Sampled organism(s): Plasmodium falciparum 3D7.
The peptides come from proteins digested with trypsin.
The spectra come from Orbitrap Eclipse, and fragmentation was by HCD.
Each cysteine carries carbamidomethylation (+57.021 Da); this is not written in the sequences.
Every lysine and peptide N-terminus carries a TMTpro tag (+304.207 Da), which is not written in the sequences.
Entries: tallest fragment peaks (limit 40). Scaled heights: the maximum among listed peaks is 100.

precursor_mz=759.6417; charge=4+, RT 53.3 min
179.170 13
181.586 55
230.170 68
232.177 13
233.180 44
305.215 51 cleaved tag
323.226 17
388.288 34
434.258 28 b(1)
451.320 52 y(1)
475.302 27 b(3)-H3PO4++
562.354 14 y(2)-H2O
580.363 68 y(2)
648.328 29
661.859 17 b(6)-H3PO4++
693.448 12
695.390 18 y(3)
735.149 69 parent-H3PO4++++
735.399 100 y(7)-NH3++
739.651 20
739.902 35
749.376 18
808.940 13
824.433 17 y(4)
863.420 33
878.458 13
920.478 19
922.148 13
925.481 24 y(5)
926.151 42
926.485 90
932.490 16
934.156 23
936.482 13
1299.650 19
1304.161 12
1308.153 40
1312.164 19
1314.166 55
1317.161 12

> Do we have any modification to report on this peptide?
Yes. To be listed: phosphorylation on T3.

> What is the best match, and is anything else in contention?
1. EKT[Phospho]EEDEEKTEDEK	0.99

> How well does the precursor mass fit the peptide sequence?
The calculated m/z comes out at 759.6417, for an error of 0.0 ppm.

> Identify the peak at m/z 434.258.
mz=434.258; ion=b(1); description=the first residue (E), charge 1+

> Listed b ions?
b1.

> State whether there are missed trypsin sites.
Yes: after K2 and K9 (2 in all).